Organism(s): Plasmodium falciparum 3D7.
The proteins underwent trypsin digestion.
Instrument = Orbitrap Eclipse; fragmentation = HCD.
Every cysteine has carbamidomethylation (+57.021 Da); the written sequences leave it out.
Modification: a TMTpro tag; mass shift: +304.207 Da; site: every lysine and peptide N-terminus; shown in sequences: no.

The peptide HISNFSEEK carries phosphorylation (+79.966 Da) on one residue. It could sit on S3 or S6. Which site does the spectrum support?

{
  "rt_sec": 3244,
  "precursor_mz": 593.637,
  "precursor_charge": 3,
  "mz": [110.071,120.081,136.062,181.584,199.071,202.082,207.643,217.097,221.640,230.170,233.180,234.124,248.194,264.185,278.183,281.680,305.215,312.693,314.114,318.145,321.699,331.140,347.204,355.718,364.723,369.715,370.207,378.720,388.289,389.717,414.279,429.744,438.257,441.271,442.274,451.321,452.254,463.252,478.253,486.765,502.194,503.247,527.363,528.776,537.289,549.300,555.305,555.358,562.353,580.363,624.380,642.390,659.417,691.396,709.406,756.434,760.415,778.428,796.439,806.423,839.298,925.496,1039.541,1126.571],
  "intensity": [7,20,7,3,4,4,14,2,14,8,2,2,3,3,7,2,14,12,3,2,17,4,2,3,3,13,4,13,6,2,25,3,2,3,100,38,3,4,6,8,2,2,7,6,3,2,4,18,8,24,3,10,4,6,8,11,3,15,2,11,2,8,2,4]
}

HISNFS(ph)EEK, modified at S6. The assignment to S6 agrees with b3++ at 321.699, b4++ at 378.720 and b4 at 756.434, while the assignment to S3 does not.

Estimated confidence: firm
Peak annotations: b1 442.274, y1 451.321, a1 414.279, y2 580.363, immonium F 120.081, b2 555.358, b3++ 321.699, y4-H3PO4 778.428, cleaved tag 305.215, b1++ 221.640, b4-H2O++ 369.715, b4++ 378.720, b3-H2O++ 312.693, b4 756.434, b3 642.390, y3 709.406, y5-H3PO4 925.496, b6-H3PO4++ 486.765, y2-H2O 562.353, immonium H 110.071, a2 527.363, b2++ 278.183, y3-H2O 691.396, b4-NH3++ 370.207, y5-H3PO4++ 463.252, internal SN 202.082, y7-H3PO4 1126.571, b3-H2O 624.380, b5++ 452.254, y6-H3PO4 1039.541, y2-H2O++ 281.680, y4-H3PO4++ 389.717